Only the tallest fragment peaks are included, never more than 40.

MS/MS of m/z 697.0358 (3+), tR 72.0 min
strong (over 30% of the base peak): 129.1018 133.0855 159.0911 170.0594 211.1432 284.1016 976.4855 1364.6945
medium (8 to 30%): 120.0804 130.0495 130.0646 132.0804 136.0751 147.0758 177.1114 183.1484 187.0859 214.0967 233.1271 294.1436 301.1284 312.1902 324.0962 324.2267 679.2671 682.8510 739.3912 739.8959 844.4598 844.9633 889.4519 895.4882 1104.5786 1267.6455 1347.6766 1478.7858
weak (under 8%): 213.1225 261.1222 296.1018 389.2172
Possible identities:
#1 WNTPLLPYKSYRIYFQ - confident, 99%
Modifications: none; Elemental formula: C103H145N23O24; Calculated mass: 2088.0833 Da; Precursor error: +1.1 ppm; Backbone bonds with an ion: 10 of 15; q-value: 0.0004; From protein: Receptor-type tyrosine-protein phosphatase mu (PTPRM, P28827); Residues: 688-703; Neutral mass: 2088.086 Da
Explained peaks: 1364.69 [y10] | 159.09 [W immonium] | 211.14 [int. PL] | 976.49 [y7] | 284.10 [b2-NH3] | 120.08 [F immonium] | 183.15 [int. PL-CO] | 682.85 [y10²⁺] | 136.08 [Y immonium] | 844.96 [y13²⁺ 13C] | 147.08 [y1] | 1104.58 [y8] | 301.13 [b2] | 312.19 [int. TPL] | 844.46 [y13²⁺] | 324.23 [int. PLL] | 1267.65 [y9] | 130.05 [y1-NH3] | 233.13 [int. PY-CO] | 294.14 [y2] | 889.45 [y6] | 739.90 [y11²⁺ 13C] | 1347.68 [y10-NH3] | 739.39 [y11²⁺] | 389.22 [int. PYK] | 261.12 [int. PY]

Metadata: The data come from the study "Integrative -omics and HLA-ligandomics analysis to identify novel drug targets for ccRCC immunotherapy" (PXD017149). Source organism: Homo sapiens. Sample details: material: tumor tissue; clinical group: clear cell renal cell carcinoma; extract: HLA class II peptides (Tü39 and L243 immunoprecipitation). The workflow contained no protease digestion step. For these measurements the instrument was LTQ Orbitrap and fragmentation was done by HCD.